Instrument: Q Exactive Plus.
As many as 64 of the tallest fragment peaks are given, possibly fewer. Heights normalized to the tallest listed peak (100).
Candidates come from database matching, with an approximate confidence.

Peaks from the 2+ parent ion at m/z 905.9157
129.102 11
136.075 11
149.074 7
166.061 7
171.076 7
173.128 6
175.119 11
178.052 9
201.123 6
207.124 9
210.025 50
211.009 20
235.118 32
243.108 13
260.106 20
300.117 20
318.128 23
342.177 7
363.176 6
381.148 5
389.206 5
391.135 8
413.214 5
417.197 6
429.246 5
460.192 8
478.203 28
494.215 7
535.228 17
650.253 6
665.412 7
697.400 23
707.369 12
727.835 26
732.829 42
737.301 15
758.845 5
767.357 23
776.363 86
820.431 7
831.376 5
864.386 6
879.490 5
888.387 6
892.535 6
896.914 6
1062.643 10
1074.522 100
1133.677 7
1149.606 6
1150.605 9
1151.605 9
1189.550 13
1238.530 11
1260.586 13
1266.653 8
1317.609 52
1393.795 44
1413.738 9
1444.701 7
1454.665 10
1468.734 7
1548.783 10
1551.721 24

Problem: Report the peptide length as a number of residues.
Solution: Residue count: 16.

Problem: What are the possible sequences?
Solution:
* MQPHGADPLTLDEC[Carbamidomethyl]AR (0.99)

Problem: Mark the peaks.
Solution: 175.119 = y1 | 207.124 = int PH-CO | 235.118 = int PH | 260.106 = b2 | 363.176 = int QPH | 381.148 = int HGAD | 478.203 = int PHGAD | 494.215 = b4 | 535.228 = y4 | 650.253 = y5 | 727.835 = y13++ | 737.301 = b7 | 767.357 = y14-H2O++ | 776.363 = y14++ | 864.386 = y7 | 896.914 = precursor-H2O++ | 1074.522 = y9 | 1189.550 = y10 | 1260.586 = y11 | 1317.609 = y12 | 1454.665 = y13 | 1551.721 = y14

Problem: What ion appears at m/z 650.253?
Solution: m/z 650.253 is identified as y5, representing the last 5 residues (DECAR), charge 1+.

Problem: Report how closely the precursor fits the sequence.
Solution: A theoretical m/z of 905.9142 puts the error at +1.7 ppm.

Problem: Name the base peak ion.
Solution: The ion y9 gives the peak at m/z 1074.522; it corresponds to the last 9 residues (PLTLDECAR), charge 1+.